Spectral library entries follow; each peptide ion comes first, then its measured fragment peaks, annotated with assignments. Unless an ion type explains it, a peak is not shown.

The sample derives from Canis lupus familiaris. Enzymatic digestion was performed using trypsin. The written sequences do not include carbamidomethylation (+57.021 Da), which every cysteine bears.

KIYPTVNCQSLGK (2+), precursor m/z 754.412
204.139 659 y2
242.192 313 b2
377.266 432 a3
386.256 202 y4-H2O
388.232 565 b3-NH3
404.240 200 y4
405.251 912 b3
495.255 219 y9-NH3++
572.261 258 int(PTVNC)
603.355 618 b5
674.334 196 y6-H2O
806.376 429 y7
1103.581 969 y10
1507.820 999 parent
P(correct): 0.99

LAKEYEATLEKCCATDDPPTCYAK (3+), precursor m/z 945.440
200.142 75 y2-H2O
313.225 160 b3
381.213 70 y3
442.273 278 b4
550.243 39 int(KEYE)
574.787 30 b10++
605.325 75 b5
718.857 69 b12++
734.360 81 b6
834.380 59 b14++
836.401 999 y7
906.471 41 b8
951.403 70 y8
1015.423 37 y17++
1167.499 78 y10
1238.513 63 y11
1261.578 37 y21++
P(correct): 0.99